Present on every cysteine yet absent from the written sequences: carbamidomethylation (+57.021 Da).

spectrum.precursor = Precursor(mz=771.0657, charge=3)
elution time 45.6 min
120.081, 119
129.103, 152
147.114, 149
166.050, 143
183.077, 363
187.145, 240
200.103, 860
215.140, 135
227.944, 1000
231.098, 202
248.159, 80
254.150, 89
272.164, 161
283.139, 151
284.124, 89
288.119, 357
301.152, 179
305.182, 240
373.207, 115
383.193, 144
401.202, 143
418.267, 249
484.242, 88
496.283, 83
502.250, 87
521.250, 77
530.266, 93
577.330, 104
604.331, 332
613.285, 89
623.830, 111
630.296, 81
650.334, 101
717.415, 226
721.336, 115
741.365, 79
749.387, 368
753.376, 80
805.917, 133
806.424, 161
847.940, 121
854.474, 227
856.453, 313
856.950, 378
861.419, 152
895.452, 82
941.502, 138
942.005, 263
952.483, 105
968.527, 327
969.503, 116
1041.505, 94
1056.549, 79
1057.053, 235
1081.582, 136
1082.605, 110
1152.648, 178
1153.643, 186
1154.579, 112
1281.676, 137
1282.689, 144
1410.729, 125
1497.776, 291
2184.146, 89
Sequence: AQTEGITISEEALNHLGEIGTK
Certainty: very high
PTMs: none
Elemental formula: C98H163N27O37
Intensity explained: 67%
Backbone bonds with an ion: 17 of 21
Protein match: RuvB-like helicase (Ruvbl1, G5BII2)
Neutral mass: 2310.175 Da
Peak labels: b2 (200.103), y16 2+ isotope (856.950), y14 2+ (749.387), b2-NH3 (183.077), internal TEG (288.119), y6 (604.331), y9 (968.527), y16 2+ (856.453), y14 (1497.776), y18 2+ isotope (942.005), y4 (418.267), internal IT-CO (187.145), y3 (305.182), y8 (854.474), y7 (717.415), internal TE (231.098), y11 isotope (1153.643), b3 (301.152), y11 (1152.648), internal GIT (272.164), y15 2+ isotope (806.424), y1-H2O (129.103), b3-H2O (283.139), y1 (147.114), y12 isotope (1282.689), internal TEGI (401.202), y18 2+ (941.502), y12 (1281.676), internal IT (215.140), y15 2+ (805.917), y13 (1410.729), y16-NH3 2+ (847.940), b3-NH3 (284.124), internal GIT-H2O (254.150), y2 (248.159), y20 2+ (1056.549)

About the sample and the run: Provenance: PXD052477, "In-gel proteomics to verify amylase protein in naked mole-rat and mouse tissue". Organisms in this study: Mus musculus and Heterocephalus glaber. Protease for the digest: trypsin. Instrument used: Orbitrap Exploris 480. Fragmentation used: HCD.